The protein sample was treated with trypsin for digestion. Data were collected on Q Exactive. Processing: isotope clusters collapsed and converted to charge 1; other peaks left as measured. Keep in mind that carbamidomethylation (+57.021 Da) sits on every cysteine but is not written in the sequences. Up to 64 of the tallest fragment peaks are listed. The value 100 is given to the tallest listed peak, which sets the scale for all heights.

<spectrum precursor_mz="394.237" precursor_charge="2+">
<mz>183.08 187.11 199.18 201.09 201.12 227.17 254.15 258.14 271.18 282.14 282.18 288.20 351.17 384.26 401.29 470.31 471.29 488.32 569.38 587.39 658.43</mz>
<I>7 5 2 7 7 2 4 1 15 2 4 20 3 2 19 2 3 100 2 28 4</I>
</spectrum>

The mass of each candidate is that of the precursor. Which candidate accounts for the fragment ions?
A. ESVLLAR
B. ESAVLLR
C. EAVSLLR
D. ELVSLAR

Answer: C
Looking at matched b and y ions, we get 1 for A, 3 for B, 6 for C and 1 for D.

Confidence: very high
Fragment annotation: {"183.08": "b2-H2O", "187.11": "internal VS", "199.18": "internal LL-CO", "201.09": "b2", "201.12": "internal SL", "227.17": "internal LL", "258.14": "internal AVS", "271.18": "y2-NH3", "282.14": "b3-H2O", "288.20": "y2", "384.26": "y3-NH3", "401.29": "y3", "470.31": "y4-H2O", "471.29": "y4-NH3", "488.32": "y4", "569.38": "y5-H2O", "587.39": "y5", "658.43": "y6"}